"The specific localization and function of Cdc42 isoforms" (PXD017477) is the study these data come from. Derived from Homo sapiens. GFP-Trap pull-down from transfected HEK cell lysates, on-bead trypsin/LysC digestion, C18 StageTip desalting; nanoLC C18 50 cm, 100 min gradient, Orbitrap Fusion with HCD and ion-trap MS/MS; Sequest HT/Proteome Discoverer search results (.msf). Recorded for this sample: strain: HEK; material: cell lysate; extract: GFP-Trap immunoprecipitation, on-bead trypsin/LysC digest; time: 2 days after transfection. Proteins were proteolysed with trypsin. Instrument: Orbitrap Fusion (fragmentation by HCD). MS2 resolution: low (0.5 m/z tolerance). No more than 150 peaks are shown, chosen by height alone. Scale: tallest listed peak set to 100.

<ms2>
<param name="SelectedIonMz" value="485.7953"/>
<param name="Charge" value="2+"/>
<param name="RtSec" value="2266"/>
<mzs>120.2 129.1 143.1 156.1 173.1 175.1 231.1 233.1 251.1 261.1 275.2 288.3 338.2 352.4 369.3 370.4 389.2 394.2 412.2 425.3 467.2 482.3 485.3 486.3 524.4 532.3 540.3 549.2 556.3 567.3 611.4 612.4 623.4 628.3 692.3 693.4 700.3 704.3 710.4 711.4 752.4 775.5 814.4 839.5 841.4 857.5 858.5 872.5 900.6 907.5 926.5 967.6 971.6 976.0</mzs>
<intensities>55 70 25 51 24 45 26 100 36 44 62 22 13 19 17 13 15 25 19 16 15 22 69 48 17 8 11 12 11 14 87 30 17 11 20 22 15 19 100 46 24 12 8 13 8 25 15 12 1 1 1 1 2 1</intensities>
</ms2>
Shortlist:
  LFVSVHLR: 0.99
PTMs: none
Matched intensity: 43%
Bond coverage: 7 of 7
Source protein: Exportin-6 (XPO6, Q96QU8)
Residues: 377-384
Taxon: Homo sapiens
Order taken from the database: none
Fragment ions: 120.2: Imm-F | 175.1: y1 | 233.1: a2 | 261.1: b2 | 288.3: y2 | 425.3: y3 | 524.4: y4 | 611.4: y5 | 612.4: y5 M+1 | 710.4: y6 | 711.4: y6 M+1 | 839.5: y7-H2O | 857.5: y7 | 858.5: y7 M+1